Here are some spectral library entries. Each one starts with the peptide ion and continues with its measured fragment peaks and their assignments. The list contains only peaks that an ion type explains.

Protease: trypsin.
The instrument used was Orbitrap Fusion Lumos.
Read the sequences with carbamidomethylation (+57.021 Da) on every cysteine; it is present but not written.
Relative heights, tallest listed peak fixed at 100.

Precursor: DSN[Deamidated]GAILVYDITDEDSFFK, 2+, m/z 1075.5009
-----
173.055(4) "N[Deamidated]G internal"
175.070(6) "a2"
185.055(9) "b2-H2O"
185.127(5) "AI internal"
185.164(11) "LV-CO internal"
197.128(9) "IT-H2O internal"
201.123(7) "DI-CO internal"
203.065(13) "b2"
213.160(9) "LV internal"
215.141(5) "IT internal"
217.081(10) "TD internal"
227.175(16) "IL internal"
229.118(12) "DI internal"
235.108(7) "SF internal"
242.149(16) "GAI internal"
244.093(31) "N[Deamidated]GA internal"
260.086(13) "SN[Deamidated]G internal"
279.098(6) "YD internal"
294.182(22) "y2"
300.081(8) "b3-H2O"
318.092(9) "b3"
331.124(26) "SN[Deamidated]GA internal"
355.234(6) "GAIL internal"
357.104(10) "b4-H2O"
357.178(20) "N[Deamidated]GAI internal"
375.115(20) "b4"
378.166(10) "VYD internal"
392.184(8) "YDI internal"
418.158(15) "a5"
428.140(36) "b5-H2O"
441.253(10) "y3"
446.151(100) "b5"
461.152(14) "TDED internal"
491.253(7) "LVYD internal"
528.281(35) "y4"
531.242(14) "a6"
541.226(22) "b6-H2O"
559.235(45) "b6"
643.306(23) "y5"
644.320(8) "a7"
654.301(12) "b7-H2O"
672.320(16) "b7"
771.377(7) "b8"
772.349(37) "y6"
887.381(23) "y7"
970.428(9) "y8-H2O"
988.427(28) "y8"
1101.504(28) "y9"
1216.537(39) "y10"
1379.598(80) "y11"
1478.664(40) "y12"
1591.746(40) "y13"
1704.827(9) "y14"
-----
Posterior probability: 99%